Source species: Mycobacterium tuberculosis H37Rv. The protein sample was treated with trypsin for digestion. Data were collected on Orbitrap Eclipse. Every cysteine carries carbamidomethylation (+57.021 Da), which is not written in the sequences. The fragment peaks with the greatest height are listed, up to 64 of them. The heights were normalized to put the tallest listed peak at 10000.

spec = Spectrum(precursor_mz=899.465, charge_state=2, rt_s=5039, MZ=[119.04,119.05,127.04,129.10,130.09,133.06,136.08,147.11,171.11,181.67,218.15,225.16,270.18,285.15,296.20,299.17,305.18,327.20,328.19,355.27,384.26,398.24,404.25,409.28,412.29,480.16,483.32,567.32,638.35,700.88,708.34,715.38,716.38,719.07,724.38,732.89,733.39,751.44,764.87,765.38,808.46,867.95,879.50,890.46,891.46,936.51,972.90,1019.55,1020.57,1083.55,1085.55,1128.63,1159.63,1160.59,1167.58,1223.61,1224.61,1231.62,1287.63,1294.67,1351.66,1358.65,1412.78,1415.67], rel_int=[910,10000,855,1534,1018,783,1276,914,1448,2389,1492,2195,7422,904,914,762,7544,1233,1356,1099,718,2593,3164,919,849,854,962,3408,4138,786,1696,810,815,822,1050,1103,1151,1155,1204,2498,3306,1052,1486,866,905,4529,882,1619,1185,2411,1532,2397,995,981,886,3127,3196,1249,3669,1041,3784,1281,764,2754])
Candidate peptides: {"IGVLGAGM(+15.99)M(+15.99)GAGIAYVSAK": "99%"}
Mods: oxidation on M8 and oxidation on M9 | Theoretical neutral mass: 1796.9165 Da | Backbone bonds with an ion: 15 of 18 | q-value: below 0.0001 | Protein match: Probable fatty oxidation protein FadB (fadB, O53872) | Organism: Mycobacterium tuberculosis | Measured neutral mass: 1796.915 Da | Stretches of unproven order: I1-G2, A6-M8
Assigned peaks:
305.18  y(3)
270.18  b(3)
936.51  y(10)
638.35  y(6)
1351.66  y(15)-CH4SO
567.32  y(5)
808.46  y(8)
1224.61  y(13)-CH4SO iso1
404.25  y(4)
1223.61  y(13)-CH4SO
1415.67  y(15)
1083.55  y(11)
708.34  y(15)^2+
1019.55  y(11)-CH4SO
129.10  y(1)-H2O
218.15  y(2)
879.50  y(9)
171.11  b(2)
1358.65  y(14)
136.08  imm Y
1231.62  b(14)
327.20  int(GVLG)
764.87  y(16)^2+
751.44  y(7)
130.09  y(1)-NH3
1160.59  b(13)
147.11  y(1)
890.46  parent-H2O^2+
715.38  b(8)
299.17  int(LGAG)